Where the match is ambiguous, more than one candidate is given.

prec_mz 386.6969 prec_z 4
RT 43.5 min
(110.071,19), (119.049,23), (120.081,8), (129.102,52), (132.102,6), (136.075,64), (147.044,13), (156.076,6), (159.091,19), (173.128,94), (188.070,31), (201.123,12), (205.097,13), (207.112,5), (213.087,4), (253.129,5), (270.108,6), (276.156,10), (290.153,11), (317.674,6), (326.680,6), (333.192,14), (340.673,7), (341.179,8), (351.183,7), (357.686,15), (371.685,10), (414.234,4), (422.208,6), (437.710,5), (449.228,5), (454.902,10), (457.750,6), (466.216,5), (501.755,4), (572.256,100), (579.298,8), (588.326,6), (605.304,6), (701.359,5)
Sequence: YGRVEHTPDGVKW, probable
Modifications: none; Elemental formula: C70H102N20O20; Calculated monoisotopic mass: 1542.7579 Da; Mass error: +0.4 ppm; Explained intensity: 26%; Backbone bonds with an ion: 5 of 12; Source protein: Glycogen phosphorylase, brain form (PYGB, P11216); Observed mass: 1542.758 Da; Order not fixed by the main ion series: Y1-E5, P8-V11
Fragment ions:
* 205.097 = y1 +W
* 333.192 = y2 +K
* 701.359 = y6
* 351.183 = y6²⁺
* 605.304 = b5
* 371.685 = b6²⁺ +H
* 422.208 = b7²⁺ +T
* 270.108 = int PDG
* 110.071 = immonium H
* 136.075 = immonium Y
* 159.091 = immonium W

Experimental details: In terms of species, the sample is from Homo sapiens. Sample details: material: prefrontal cortex, sarkosyl-insoluble filament extract; clinical group: FTLD-TDP type C; extract: sarkosyl-insoluble, chymotrypsin digest; fraction: 3. Peptides were produced with chymotrypsin as the protease. The fragmentation method was HCD, and the measurements were made on Q Exactive Plus.